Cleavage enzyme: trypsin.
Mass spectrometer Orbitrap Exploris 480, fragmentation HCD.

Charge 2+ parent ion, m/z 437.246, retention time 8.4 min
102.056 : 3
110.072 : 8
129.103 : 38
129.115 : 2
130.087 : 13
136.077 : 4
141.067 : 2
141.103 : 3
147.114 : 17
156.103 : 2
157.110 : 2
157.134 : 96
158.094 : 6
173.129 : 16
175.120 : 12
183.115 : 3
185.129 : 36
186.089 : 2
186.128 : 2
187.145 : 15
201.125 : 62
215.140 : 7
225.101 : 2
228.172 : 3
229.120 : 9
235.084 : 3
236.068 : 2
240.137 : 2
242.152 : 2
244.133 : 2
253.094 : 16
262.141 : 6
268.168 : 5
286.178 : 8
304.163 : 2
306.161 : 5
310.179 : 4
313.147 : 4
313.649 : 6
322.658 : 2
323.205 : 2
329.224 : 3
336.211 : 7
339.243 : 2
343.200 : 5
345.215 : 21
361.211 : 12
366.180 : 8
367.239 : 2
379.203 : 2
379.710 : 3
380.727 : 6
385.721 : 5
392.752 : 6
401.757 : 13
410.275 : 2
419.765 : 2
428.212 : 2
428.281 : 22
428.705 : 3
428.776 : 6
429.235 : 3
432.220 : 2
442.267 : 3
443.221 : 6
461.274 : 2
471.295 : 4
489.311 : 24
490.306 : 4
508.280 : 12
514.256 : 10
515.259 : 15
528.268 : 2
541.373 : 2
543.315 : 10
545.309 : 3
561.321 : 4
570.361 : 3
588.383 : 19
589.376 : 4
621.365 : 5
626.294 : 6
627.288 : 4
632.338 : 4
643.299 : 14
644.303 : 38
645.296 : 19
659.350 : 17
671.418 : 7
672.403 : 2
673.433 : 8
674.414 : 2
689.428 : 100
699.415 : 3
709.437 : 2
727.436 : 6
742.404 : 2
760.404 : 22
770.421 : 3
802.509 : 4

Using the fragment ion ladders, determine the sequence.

Precursor m/z 437.246 at 2+ works out to 872.477 Da neutral mass.

With water plus a proton (19.018) as the starting point, the y ladder from the C-terminus reads:
y1 175.120: +156.102 = R
y2 304.163: +129.043 = E
y3 432.220: +128.057 = Q
y4 545.309: +113.089 = L/I
y5 632.338: +87.029 = S
y ion 760.404: +128.066 = a gap consistent with Q, or A + G
Between the last y ion and the whole peptide (MH+): 113.08 = L/I

b ladder, starting at 1.007 for a proton, read from the N-terminus:
b2 185.129: +184.122 = a gap consistent with A + L/I
b3 242.152: +57.023 = G
b5 442.267: +200.115 = a gap consistent with L/I + S, or T + V
Step from the last b ion to MH+ less water: 413.21 = a gap that this step does not resolve

Joining the ladders at b 185.129 and y 760.404: 71.04 = A

Peptide match LAGSLQER; calc. mass 872.472 Da. Caveat: nothing in these steps tells L from I.

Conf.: 0.99
Interpreted peaks: 175.120 = y1, 304.163 = y2, 432.220 = y3, 545.309 = y4, 632.338 = y5, 760.404 = y7, 185.129 = b2, 242.152 = b3, 442.267 = b5, 157.110 = y1-H2O, 158.094 = y1-NH3, 157.134 = a2, 102.056 = imm(E), 129.115 = imm(R)